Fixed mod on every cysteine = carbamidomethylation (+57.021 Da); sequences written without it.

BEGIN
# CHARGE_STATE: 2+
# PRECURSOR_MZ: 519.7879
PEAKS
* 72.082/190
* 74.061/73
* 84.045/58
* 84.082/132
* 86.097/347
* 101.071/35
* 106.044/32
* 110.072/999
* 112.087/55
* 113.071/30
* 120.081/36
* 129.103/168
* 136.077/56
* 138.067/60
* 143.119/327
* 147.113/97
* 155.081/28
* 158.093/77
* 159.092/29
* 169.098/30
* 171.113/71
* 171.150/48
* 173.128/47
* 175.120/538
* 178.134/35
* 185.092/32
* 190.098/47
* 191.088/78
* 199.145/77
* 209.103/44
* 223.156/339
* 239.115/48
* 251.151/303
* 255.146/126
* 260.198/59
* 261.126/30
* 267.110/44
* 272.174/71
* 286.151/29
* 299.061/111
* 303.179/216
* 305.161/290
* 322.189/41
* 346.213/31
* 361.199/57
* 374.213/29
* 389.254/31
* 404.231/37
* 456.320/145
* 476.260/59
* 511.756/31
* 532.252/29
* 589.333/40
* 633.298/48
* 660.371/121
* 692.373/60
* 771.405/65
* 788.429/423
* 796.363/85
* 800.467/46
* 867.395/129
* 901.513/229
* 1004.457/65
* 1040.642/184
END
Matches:
#1 HLQAAETLR	99%
Modifications: none
Formula: C44H75N15O14
Monoisotopic mass: 1037.5618 Da
Precursor mass error: -0.5 ppm
Bond coverage: 6 of 8
Precursor neutral mass: 1037.561 Da
Peaks accounted for: y(1) at 175.120; y(3) at 389.254; y(5) at 589.333; y(6) at 660.371; y(7) at 788.429; y(8) at 901.513; b(2) at 251.151; y(1)-NH3 at 158.093; y(7)-NH3 at 771.405; b(3)-H2O at 361.199; b(6)-NH3 at 633.298; a(2) at 223.156; immonium T at 74.061; immonium E-H2O at 84.045; immonium L/I at 86.097; immonium Q at 101.071; immonium H at 110.072; immonium R-NH3 at 112.087

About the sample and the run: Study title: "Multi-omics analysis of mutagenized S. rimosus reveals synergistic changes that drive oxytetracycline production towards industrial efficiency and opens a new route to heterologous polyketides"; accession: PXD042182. Sample: Streptomyces rimosus subsp. rimosus. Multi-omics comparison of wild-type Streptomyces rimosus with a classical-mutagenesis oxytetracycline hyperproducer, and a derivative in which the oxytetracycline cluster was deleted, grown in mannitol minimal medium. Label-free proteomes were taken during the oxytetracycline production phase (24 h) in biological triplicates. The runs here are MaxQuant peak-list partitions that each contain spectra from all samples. Conditions of this sample: material: cells. Digestion protease: trypsin. Instrument = Q Exactive HF. Fragments with a clear isotope pattern were recalculated as singly charged ions.